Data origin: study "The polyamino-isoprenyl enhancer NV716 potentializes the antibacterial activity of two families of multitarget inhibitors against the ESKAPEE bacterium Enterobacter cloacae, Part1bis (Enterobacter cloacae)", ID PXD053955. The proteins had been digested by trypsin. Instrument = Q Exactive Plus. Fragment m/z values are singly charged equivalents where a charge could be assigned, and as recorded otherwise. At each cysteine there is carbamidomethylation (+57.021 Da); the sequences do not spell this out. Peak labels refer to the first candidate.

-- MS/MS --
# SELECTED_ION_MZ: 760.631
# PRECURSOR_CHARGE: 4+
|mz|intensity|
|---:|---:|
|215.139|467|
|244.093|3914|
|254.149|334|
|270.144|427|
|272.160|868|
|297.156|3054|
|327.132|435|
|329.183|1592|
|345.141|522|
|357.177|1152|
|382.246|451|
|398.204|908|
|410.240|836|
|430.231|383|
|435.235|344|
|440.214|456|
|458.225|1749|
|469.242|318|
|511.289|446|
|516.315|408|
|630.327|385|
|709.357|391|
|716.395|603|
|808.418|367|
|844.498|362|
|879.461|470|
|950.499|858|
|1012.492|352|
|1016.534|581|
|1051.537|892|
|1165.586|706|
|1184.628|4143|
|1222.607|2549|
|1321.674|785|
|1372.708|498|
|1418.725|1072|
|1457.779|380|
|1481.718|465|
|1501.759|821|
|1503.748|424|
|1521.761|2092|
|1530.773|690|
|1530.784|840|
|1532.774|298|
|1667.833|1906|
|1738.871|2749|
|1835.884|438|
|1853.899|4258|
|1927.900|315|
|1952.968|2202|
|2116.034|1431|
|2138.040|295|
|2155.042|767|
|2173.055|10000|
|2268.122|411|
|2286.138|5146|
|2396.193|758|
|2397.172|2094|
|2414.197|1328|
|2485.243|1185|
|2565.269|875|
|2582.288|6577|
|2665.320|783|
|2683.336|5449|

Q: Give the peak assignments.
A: 516.32 is y5, 716.40 is y7, 844.50 is y8, 1016.53 is y10, 1184.63 is y12, 1372.71 is y14, 1530.77 is y16, 1738.87 is y18, 1853.90 is y19, 2116.03 is y21, 2173.06 is y22, 2286.14 is y23, 2414.20 is y24, 2485.24 is y25, 2582.29 is y26, 2683.34 is y27, 244.09 is b3, 357.18 is b4, 458.23 is b5, 1012.49 is b21++, 1835.88 is y19-H2O, 2155.04 is y22-H2O, 2268.12 is y23-H2O, 2396.19 is y24-H2O, 2397.17 is y24-NH3, 2565.27 is y26-NH3, 2665.32 is y27-H2O, 440.21 is b5-H2O, 329.18 is a4, 430.23 is a5, 215.14 is internal IT, 254.15 is internal GIT-H2O, 270.14 is internal TPA, 272.16 is internal GIT, 297.16 is internal PAQ, 398.20 is internal TPAQ, 410.24 is internal PAQI, 469.24 is internal PAGDK, 630.33 is internal PAQIGY

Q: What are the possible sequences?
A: DAGITPAQIGYVN[Deamidated]AHGTSTPAGDKAEAQAVK
P(correct): 95%

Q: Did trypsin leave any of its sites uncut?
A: Count: 1. Location: after K24.

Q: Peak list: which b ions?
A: b3, b4, b5 and b21.